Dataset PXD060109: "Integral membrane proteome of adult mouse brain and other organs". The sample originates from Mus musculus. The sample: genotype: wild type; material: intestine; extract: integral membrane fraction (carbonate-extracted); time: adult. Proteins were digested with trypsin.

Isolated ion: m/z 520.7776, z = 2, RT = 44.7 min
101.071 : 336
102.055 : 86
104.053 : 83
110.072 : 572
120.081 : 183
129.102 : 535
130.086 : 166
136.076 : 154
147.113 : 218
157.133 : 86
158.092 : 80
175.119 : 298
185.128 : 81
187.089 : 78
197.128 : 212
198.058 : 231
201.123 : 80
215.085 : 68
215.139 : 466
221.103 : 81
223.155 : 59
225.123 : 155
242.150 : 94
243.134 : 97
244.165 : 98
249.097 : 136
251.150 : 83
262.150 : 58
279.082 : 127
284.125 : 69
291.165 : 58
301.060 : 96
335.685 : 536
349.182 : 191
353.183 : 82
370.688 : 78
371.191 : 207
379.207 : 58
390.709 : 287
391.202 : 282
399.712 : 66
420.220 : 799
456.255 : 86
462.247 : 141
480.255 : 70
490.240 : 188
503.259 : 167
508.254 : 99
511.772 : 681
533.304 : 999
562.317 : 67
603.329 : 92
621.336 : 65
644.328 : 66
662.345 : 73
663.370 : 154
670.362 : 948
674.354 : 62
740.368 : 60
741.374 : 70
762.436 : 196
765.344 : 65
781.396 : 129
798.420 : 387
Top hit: ELQHLASSR, probability 0.99
Modifications: none; Chemical formula: C43H73N15O15; Calculated monoisotopic mass: 1039.5411 Da; Precursor error: -0.4 ppm; Intensity explained: 70%; Cleavages seen: 8 of 8; Protein match: Lactase/phlorizin hydrolase (Lct, F8VPT3); Organism: Mus musculus; Specificity: one end was not made by the enzyme; Order taken from the database: none
Fragment annotation: 175.119 = y1, 262.150 = y2, 349.182 = y3, 420.220 = y4, 533.304 = y5, 670.362 = y6, 335.685 = y6^2+, 798.420 = y7, 399.712 = y7^2+, 456.255 = y8^2+, 243.134 = b2, 371.191 = b3, 508.254 = b4, 621.336 = b5, 158.092 = y1-17, 781.396 = y7-17, 390.709 = y7-18^2+, 391.202 = y7-17^2+, 225.123 = b2-18, 353.183 = b3-18, 490.240 = b4-18, 603.329 = b5-18, 674.354 = b6-18, 102.055 = a1, 215.139 = a2, 480.255 = a4, 511.772 = parent-18^2+, 157.133 = int LA-28, 185.128 = int LA, 223.155 = int HL-28, 242.150 = int LQ, 251.150 = int HL, 379.207 = int LQH, 101.071 = immonium Q, 110.072 = immonium H